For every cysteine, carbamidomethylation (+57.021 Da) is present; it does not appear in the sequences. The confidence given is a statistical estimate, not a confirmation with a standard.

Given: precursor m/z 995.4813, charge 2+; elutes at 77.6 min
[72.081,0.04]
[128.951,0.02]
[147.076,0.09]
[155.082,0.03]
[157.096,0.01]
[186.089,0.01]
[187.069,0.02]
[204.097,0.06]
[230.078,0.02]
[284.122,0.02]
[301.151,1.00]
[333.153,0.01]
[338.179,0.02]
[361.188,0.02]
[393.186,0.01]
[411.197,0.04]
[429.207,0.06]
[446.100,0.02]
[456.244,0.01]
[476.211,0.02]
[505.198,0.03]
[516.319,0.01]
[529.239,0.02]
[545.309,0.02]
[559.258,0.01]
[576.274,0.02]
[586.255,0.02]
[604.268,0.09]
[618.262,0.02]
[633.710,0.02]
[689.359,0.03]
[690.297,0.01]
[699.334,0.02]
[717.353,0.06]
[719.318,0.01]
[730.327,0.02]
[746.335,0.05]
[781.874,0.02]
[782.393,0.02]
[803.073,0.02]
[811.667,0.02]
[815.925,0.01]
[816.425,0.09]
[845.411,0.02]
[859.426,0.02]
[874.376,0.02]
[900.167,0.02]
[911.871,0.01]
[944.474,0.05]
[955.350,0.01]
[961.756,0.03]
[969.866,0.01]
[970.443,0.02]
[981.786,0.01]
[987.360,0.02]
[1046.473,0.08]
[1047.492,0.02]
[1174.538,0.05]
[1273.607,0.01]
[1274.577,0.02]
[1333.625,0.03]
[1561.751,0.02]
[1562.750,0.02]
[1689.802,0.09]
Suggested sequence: AGDGGFVIVQPYEEVQPGQ
Certainty: 99%
PTMs: none
Formula: C89H132N22O30
Calculated monoisotopic mass: 1988.9480 Da
Precursor error: +0.0 ppm
Source protein: AIM24 family protein (HFX_1448, I3R4J6)
Termini: one end was not made by the enzyme
Residues the ladder does not order: A1-F6, P11-E13, E14-V15
Assigned peaks:
[72.081,0.04] imm. V
[128.951,0.02] ?
[147.076,0.09] y1
[155.082,0.03] internal-PG
[157.096,0.01] ?
[186.089,0.01] ?
[187.069,0.02] y2-NH3
[204.097,0.06] y2
[230.078,0.02] internal-GDG
[284.122,0.02] y3-NH3
[301.151,1.00] y3
[333.153,0.01] ?
[338.179,0.02] ?
[361.188,0.02] internal-GGFV
[393.186,0.01] ?
[411.197,0.04] y4-H2O
[429.207,0.06] y4
[446.100,0.02] ?
[456.244,0.01] ?
[476.211,0.02] ?
[505.198,0.03] b6
[516.319,0.01] ?
[529.239,0.02] ?
[545.309,0.02] ?
[559.258,0.01] ?
[576.274,0.02] a7
[586.255,0.02] b7-H2O
[604.268,0.09] b7
[618.262,0.02] ?
[633.710,0.02] ?
[689.359,0.03] a8
[690.297,0.01] ?
[699.334,0.02] b8-H2O
[717.353,0.06] b8
[719.318,0.01] ?
[730.327,0.02] ?
[746.335,0.05] internal-PYEEVQ
[781.874,0.02] ?
[782.393,0.02] ?
[803.073,0.02] ?
[811.667,0.02] ?
[815.925,0.01] ?
[816.425,0.09] b9
[845.411,0.02] ?
[859.426,0.02] ?
[874.376,0.02] ?
[900.167,0.02] ?
[911.871,0.01] ?
[944.474,0.05] b10
[955.350,0.01] ?
[961.756,0.03] ?
[969.866,0.01] ?
[970.443,0.02] ?
[981.786,0.01] ?
[987.360,0.02] ?
[1046.473,0.08] y9
[1047.492,0.02] ?
[1174.538,0.05] y10
[1273.607,0.01] y11
[1274.577,0.02] ?
[1333.625,0.03] b13
[1561.751,0.02] b15
[1562.750,0.02] b15 M+1
[1689.802,0.09] b16

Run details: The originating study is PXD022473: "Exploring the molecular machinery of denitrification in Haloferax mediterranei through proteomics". The sample under study is from Haloferax mediterranei ATCC 33500. Conditions of this sample: strain: R-4 (ATCC 33500); material: membrane fraction (detergent micelles); genotype: wild type; treatment: anaerobic with 50 mM nitrate (denitrifying); time: 6 days anaerobic incubation; medium: 20% salt water with 0.5% yeast extract; extract: Triton X-100 solubilised membrane proteins; method: reversed-phase peptide LC, positive ESI QTOF, Auto MS/MS. Protein cleavage by trypsin. MS2 fragmentation method: CID.